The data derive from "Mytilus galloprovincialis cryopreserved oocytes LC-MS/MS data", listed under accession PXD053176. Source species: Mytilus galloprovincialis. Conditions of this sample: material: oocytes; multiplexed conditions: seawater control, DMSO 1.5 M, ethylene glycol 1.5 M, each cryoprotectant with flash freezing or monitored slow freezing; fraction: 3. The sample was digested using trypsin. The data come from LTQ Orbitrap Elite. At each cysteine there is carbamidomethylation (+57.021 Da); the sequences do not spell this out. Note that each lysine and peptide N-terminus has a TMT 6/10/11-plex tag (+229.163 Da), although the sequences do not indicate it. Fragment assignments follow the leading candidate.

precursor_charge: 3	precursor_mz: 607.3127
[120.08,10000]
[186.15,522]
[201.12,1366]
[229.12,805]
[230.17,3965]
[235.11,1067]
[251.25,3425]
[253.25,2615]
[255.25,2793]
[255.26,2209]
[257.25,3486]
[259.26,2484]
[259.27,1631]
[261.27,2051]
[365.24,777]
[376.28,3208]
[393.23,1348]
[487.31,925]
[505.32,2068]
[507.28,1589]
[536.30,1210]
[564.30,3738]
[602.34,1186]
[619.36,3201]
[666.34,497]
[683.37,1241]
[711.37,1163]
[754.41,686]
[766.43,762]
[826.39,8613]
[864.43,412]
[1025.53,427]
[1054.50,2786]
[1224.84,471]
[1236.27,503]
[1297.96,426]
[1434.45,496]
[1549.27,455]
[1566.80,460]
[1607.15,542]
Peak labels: 120.08 imm. F | 826.39 b5+ | 230.17 intact tag | 564.30 b3+ | 376.28 y1+ | 619.36 y3+ | 1054.50 b7+ | 505.32 y2+ | 507.28 b2+ | 201.12 int DL-CO | 393.23 b1+ | 683.37 a4+ | 536.30 a3+ | 602.34 y3-NH3+ | 711.37 b4+ | 487.31 y2-H2O+ | 229.12 int DL | 365.24 a1+ | 766.43 y4+ | 864.43 y5-NH3+
Ranking:
1. YNGFDLDFNEK 0.99
PTMs: only the fixed ones
Calculated monoisotopic mass: 1818.9194 Da
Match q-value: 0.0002
Organism: Mytilus galloprovincialis
Measured neutral mass: 1818.916 Da
Stretches of unproven order: L6-D7